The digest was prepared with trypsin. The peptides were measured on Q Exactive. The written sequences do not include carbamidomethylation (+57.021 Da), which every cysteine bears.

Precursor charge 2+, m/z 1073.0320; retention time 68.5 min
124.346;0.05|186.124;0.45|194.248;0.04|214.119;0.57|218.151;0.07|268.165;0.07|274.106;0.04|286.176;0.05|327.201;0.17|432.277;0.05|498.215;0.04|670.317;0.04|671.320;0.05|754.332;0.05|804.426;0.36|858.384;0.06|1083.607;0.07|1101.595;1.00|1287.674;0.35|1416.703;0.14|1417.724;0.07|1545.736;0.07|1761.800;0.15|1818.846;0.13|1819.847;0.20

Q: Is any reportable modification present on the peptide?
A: The answer is no.

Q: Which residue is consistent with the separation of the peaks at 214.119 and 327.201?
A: The observed gap, 113.082, agrees with the residue mass of leucine or isoleucine (L/I), 113.084.

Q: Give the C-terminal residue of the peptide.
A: Lysine, written K.

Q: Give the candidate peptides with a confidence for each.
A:
* NVIGSEEEWPTVGWETIAK (99%)

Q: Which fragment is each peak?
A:
y10: 1101.595
b2: 214.119
a2: 186.124
y7: 804.426
y11: 1287.674
y16 M+1: 1819.847
b3: 327.201
y15: 1761.800
y12: 1416.703
y16: 1818.846
y2: 218.151
int TIA-H2O: 268.165
y13: 1545.736
b8: 858.384
int TIA: 286.176
y4: 432.277
int PTVGWE: 670.317

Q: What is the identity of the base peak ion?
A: m/z 1101.595 is identified as y10, representing the last 10 residues (PTVGWETIAK), charge 1+.

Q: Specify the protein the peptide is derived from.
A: Iron compound ABC transporter, periplasmic iron compound-binding protein (BruAb2_0476, Q578N6), residues 249 to 267.